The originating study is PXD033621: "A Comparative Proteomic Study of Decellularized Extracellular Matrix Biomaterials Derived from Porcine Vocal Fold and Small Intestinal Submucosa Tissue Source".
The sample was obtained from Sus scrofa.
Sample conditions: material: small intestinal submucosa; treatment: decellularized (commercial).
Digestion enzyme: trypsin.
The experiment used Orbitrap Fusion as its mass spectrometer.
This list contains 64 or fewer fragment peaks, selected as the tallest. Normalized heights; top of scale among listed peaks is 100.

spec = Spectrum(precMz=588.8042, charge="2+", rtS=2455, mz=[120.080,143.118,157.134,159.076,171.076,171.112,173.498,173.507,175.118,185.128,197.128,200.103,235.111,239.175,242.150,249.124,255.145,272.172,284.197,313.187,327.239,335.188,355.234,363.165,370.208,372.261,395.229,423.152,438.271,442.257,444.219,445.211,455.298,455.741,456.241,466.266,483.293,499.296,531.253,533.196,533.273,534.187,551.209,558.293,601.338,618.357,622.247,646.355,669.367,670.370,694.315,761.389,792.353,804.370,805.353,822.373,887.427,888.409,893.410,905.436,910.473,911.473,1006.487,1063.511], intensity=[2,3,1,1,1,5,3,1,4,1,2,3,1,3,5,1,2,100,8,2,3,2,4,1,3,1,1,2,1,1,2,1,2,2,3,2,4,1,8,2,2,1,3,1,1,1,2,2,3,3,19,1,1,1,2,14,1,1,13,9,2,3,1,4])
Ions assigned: y2 = 272.172; y6 = 694.315; y7 = 822.373; y8 = 893.410; b9 = 905.436; y5 = 531.253; b3 = 284.197; internal GLA = 242.150; b2 = 171.112; y10 = 1063.511; y1 = 175.118; b4 = 355.234; b5 = 483.293; a4 = 327.239; internal GLAQ = 370.208; internal AQ = 200.103; a2 = 143.118; b5-NH3 = 466.266; b6 = 646.355; internal LAQ = 313.187; y7-NH3 = 805.353; y4 = 444.219; internal YSGD = 423.152; a5 = 455.298; y2-NH3 = 255.145; internal LA = 185.128; b9-H2O = 887.427; a6 = 618.357; b9-NH3 = 888.409; internal LA-CO = 157.134; y9 = 1006.487; internal AQY = 363.165; y7-H2O = 804.370
Match: IGLAQYSGDPR 99%
Modified residues: none; Monoisotopic mass: 1175.5935 Da; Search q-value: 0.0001; Measured neutral mass: 1175.594 Da; Residues the ladder does not order: G8-D9